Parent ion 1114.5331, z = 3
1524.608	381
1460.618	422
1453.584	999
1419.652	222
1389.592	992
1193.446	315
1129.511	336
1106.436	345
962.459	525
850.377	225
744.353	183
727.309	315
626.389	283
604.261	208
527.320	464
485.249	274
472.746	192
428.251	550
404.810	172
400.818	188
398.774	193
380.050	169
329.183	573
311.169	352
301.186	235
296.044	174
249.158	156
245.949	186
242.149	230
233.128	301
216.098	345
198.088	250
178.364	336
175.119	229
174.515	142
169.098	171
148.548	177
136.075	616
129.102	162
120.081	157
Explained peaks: 175.119 y1 +R, 485.249 y3 +YF, 1106.436 y9, 1453.584 y12 +PYS, 727.309 y12^2+, 1524.608 y13 +A, 216.098 b2 +NT, 329.183 b3 +I, 428.251 b4 +V, 527.320 b5 +V, 626.389 b6 +V, 1389.592 y12-CH4SO, 1460.618 y13-CH4SO, 198.088 b2-H2O, 311.169 b3-H2O, 301.186 a3, 169.098 int AP, 242.149 int LQ, 120.081 imm(F), 136.075 imm(Y)
Putative peptide: NTIVVVASASESAALQYLAPYSGC(cam)AM(ox)GEYFR
Posterior probability: 90%
Monoisotopic mass: 3340.5744 Da
Error: +0.9 ppm
Intensity explained: 64%
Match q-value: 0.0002
From protein: ATP synthase subunit alpha (atpA, Q9KNH3)
Organism: Vibrio cholerae
Neutral mass: 3340.577 Da
Residues the ladder does not order: N1-T2, A7-L18, P20-S22, G23-E28, Y29-F30

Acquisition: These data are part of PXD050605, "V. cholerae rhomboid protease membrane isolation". The sample analysed here came from Vibrio cholerae O1 biovar El Tor str. N16961. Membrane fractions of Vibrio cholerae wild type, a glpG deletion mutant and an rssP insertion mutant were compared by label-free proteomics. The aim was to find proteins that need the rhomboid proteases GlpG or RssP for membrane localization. Experimental condition: strain: N16961; material: membrane fraction; fraction: gel band 10. The proteins underwent trypsin digestion. Instrument used: Orbitrap Fusion Lumos.